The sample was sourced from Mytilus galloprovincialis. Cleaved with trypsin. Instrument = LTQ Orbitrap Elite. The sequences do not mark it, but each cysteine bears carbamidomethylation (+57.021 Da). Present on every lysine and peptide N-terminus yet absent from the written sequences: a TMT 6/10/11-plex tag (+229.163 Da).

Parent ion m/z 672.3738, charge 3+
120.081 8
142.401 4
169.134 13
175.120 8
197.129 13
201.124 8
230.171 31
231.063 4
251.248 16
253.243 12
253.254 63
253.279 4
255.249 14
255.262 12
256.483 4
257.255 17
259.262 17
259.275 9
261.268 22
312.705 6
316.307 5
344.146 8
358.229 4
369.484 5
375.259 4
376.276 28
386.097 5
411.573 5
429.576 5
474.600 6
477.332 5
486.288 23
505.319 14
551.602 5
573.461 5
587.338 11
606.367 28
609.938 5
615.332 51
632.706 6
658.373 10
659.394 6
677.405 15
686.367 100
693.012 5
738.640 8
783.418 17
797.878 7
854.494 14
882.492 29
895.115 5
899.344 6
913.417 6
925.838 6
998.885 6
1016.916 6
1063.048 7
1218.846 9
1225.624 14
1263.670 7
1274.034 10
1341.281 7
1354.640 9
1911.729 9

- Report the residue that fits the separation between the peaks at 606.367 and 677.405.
  A difference of 71.038 is observed; it matches alanine (A), residue mass 71.037.

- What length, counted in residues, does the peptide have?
  Residues: 14.

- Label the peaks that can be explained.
  376.276 y1, 505.319 y2, 606.367 y3, 677.405 y4, 358.229 b1, 486.288 b2, 615.332 b3, 686.367 b4, 783.418 b5, 882.492 b6, 1225.624 b9, 659.394 y4-H2O, 587.338 a3, 658.373 a4, 854.494 a6, 169.134 int PV-CO, 197.129 int PV, 231.063 int DD, 344.146 int IDD, 230.171 tag ion

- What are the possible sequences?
  QQEAPVIDDLATEK
Conf.: near certain

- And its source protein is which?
  Spectrin alpha (MGAL_10B045158, A0A8B6D810), residues 973 to 986.

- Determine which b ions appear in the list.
  b1, b2, b3, b4, b5, b6 and b9.